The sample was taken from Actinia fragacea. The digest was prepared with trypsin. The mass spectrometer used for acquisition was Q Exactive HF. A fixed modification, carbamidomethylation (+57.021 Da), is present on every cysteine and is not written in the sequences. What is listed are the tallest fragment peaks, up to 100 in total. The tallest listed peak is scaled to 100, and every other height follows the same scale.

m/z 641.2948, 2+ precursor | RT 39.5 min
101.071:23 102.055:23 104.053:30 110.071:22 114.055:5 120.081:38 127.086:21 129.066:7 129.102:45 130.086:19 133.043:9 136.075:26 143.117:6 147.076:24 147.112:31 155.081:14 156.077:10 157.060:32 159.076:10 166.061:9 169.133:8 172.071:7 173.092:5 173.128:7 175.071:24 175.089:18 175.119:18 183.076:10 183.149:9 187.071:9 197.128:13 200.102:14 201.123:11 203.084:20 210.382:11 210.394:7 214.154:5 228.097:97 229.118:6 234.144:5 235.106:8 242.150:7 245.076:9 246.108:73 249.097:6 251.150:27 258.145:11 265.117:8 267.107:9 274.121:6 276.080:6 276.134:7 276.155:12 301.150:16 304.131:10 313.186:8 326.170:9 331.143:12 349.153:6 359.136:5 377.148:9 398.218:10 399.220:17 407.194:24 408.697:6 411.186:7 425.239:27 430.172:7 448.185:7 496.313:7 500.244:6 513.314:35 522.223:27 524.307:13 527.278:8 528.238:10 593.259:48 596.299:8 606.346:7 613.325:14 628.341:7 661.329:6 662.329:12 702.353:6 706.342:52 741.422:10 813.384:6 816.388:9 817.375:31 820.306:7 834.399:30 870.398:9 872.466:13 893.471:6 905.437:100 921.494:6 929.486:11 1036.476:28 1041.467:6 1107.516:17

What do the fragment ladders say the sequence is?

For the precursor at m/z 641.2948 in charge state 2+, the neutral mass is 1280.575 Da.

Series: y; read from: C-terminus; start: water plus a proton (19.018):
y1 147.112: +128.094 = K
y2 276.155: +129.043 = E
y3 407.194: +131.039 = M
y4 522.223: +115.029 = D
y5 593.259: +71.036 = A
y6 706.342: +113.083 = L/I
y7 834.399: +128.057 = Q
y8 905.437: +71.038 = A
y9 1036.476: +131.039 = M
y10 1107.516: +71.040 = A
Intact peptide (MH+) less the final y ion: 174.07 = possibly S + S

b ladder (N-terminus first), start = proton (1.007):
b2 175.071: +174.064 = possibly S + S
b3 246.108: +71.037 = A
b4 377.148: +131.040 = M
b5 448.185: +71.037 = A

Result: <gap 174.064>AMAQLADMEK, incomplete where a mass is shown. L is written for L/I.

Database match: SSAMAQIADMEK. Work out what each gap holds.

Gap 174.064 -> SS (174.064)
Total: 1280.574 Da calculated, 1280.575 Da from the precursor.

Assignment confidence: 0.99
Peaks accounted for: 101.07 is Q immonium; 102.06 is E immonium; 104.05 is M immonium; 129.10 is y1-H2O; 130.09 is y1-NH3; 147.08 is a2; 147.11 is y1; 157.06 is b2-H2O; 159.08 is int(SA); 175.07 is b2; 175.09 is int(AM-CO); 187.07 is int(AD); 200.10 is int(AQ); 203.08 is int(AM); 214.15 is int(QI-CO); 228.10 is b3-H2O; 242.15 is int(QI); 246.11 is b3; 258.15 is y2-H2O; 274.12 is int(AMA); 276.16 is y2; 313.19 is int(AQI); 331.14 is int(MAQ); 349.15 is a4; 359.14 is b4-H2O; 377.15 is b4; 407.19 is y3; 408.70 is y7-H2O++; 430.17 is b5-H2O; 448.19 is b5; 522.22 is y4; 593.26 is y5; 706.34 is y6; 816.39 is y7-H2O; 817.38 is y7-NH3; 834.40 is y7; 905.44 is y8; 1036.48 is y9; 1107.52 is y10